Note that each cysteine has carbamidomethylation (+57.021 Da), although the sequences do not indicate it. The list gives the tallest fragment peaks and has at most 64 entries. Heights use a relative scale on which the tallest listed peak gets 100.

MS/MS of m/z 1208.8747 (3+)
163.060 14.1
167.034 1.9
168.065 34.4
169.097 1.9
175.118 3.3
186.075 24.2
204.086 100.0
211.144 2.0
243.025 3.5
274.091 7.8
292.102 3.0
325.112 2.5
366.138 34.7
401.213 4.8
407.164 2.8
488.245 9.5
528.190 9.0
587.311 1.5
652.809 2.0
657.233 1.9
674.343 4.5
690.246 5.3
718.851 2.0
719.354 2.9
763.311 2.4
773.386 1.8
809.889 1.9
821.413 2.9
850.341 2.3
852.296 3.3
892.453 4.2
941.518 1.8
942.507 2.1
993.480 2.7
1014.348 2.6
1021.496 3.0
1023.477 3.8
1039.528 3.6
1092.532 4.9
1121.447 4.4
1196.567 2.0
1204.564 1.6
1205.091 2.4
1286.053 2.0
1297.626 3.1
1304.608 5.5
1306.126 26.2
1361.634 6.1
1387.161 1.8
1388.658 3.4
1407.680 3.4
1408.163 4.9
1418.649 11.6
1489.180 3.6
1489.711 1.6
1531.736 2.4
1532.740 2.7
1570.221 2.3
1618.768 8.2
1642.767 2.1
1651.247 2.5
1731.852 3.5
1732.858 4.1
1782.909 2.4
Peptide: SQAPVCSPLVFSDPLM[+15.9949]GPASASSSNPSSSPDDDSSK - 0.60
Precursor neutral mass: 3623.602 Da
Peaks accounted for: 763.31 -> y7; 850.34 -> y8; 1121.45 -> y11; 1039.53 -> b10; 1388.66 -> b13; 1021.50 -> b10-H2O

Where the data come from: Digestion: trypsin. The method of fragmentation was HCD.